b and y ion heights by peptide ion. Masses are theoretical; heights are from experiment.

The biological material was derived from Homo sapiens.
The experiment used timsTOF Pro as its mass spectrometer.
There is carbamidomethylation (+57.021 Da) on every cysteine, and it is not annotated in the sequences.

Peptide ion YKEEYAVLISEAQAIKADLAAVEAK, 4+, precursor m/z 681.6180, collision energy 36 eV
peak 347.193 I=53.5 y3
peak 588.335 I=8.8 y6
peak 699.901 I=69.3 y14^2+
peak 713.314 I=26.3 b5
peak 784.351 I=34.2 b6
peak 807.938 I=74.6 y16^2+
peak 816.446 I=49.1 y8
peak 864.481 I=100.0 y17^2+
peak 883.420 I=93.8 b7
peak 887.483 I=64.0 y9
peak 921.023 I=57.9 y18^2+
peak 1128.662 I=7.9 y11

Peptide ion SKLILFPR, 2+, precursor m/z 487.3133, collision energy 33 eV
peak 216.134 I=9.0 b2
peak 272.172 I=10.3 y2
peak 329.218 I=19.3 b3
peak 419.240 I=18.1 y3
peak 442.302 I=7.5 b4
peak 532.324 I=79.2 y4
peak 645.408 I=85.4 y5
peak 758.492 I=100.0 y6
peak 886.587 I=5.7 y7

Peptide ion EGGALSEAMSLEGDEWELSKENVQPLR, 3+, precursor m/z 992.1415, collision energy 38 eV
peak 315.130 I=100.0 b4
peak 428.214 I=90.8 b5
peak 428.238 I=71.4 y7^2+
peak 644.289 I=65.5 b7
peak 846.366 I=55.5 b9
peak 900.450 I=79.0 y15^2+
peak 964.971 I=57.1 y16^2+
peak 1046.482 I=66.4 b11
peak 1065.029 I=56.3 y18^2+
peak 1130.549 I=49.6 y19^2+
peak 1166.068 I=78.2 y20^2+
peak 1175.525 I=34.4 b12
peak 1230.589 I=68.9 y21^2+
peak 1274.105 I=74.8 y22^2+

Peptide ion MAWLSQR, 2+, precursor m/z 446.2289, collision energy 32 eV
peak 303.178 I=73.5 y2
peak 389.164 I=48.7 b3
peak 390.210 I=49.6 y3
peak 503.294 I=100.0 y4
peak 689.373 I=97.4 y5
peak 760.410 I=53.9 y6

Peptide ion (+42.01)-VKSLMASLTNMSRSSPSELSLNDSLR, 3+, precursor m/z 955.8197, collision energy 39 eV
peak 288.203 I=100.0 y2
peak 375.235 I=86.7 y3
peak 804.421 I=52.5 y7
peak 1087.582 I=95.8 b10
peak 1097.542 I=19.2 y20^2+
peak 1133.580 I=51.7 y10

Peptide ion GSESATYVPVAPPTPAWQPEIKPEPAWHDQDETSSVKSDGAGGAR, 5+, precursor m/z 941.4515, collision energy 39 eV
peak 360.199 I=64.5 y4
peak 361.135 I=56.2 b4
peak 690.317 I=78.5 y8
peak 696.284 I=76.9 b7
peak 795.352 I=49.6 b8
peak 1062.510 I=100.0 b11

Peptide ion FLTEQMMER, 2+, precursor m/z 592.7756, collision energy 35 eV
peak 261.160 I=25.0 b2
peak 362.207 I=33.8 b3
peak 435.202 I=28.4 y3
peak 566.242 I=42.2 y4
peak 694.301 I=60.8 y5
peak 750.349 I=29.4 b6
peak 823.344 I=100.0 y6
peak 924.391 I=97.6 y7
peak 1037.475 I=36.3 y8

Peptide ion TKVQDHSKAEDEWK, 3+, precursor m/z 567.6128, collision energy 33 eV
peak 333.192 I=75.0 y2
peak 572.304 I=23.2 b5
peak 684.823 I=84.8 b12^2+
peak 736.344 I=69.6 y12^2+
peak 777.341 I=100.0 y6
peak 905.436 I=95.6 y7
peak 992.468 I=38.4 y8
peak 1244.554 I=17.9 y10

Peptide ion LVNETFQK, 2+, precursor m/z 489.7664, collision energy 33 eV
peak 327.203 I=100.0 b3
peak 422.240 I=75.2 y3
peak 523.287 I=62.4 y4
peak 766.373 I=87.2 y6
peak 865.441 I=71.6 y7

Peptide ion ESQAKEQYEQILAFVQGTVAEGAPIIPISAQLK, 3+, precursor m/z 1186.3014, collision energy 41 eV
peak 388.255 I=66.0 y3
peak 416.178 I=57.0 b4
peak 459.293 I=35.9 y4
peak 540.345 I=87.2 y10^2+
peak 546.325 I=57.7 y5
peak 604.374 I=66.0 y12^2+
peak 724.357 I=57.0 b12^2+
peak 756.461 I=38.5 y7
peak 801.374 I=49.4 b7
peak 882.944 I=60.9 b15^2+
peak 897.012 I=54.5 y18^2+
peak 946.973 I=37.8 b16^2+
peak 975.484 I=30.8 b17^2+
peak 982.630 I=47.4 y9
peak 1020.080 I=32.7 y20^2+
peak 1055.599 I=66.0 y21^2+
peak 1075.542 I=74.4 b19^2+
peak 1079.682 I=56.4 y10
peak 1093.480 I=31.4 b9
peak 1111.060 I=40.4 b20^2+
peak 1150.719 I=43.6 y11
peak 1175.582 I=86.5 b21^2+
peak 1204.092 I=45.5 b22^2+
peak 1221.538 I=50.0 b10
peak 1239.611 I=62.2 b23^2+
peak 1334.622 I=30.8 b11
peak 1336.783 I=32.7 y13
peak 1344.679 I=100.0 b25^2+
peak 1401.221 I=46.8 b26^2+
peak 1407.821 I=37.2 y14
peak 1447.706 I=43.6 b12
peak 1506.290 I=38.5 b28^2+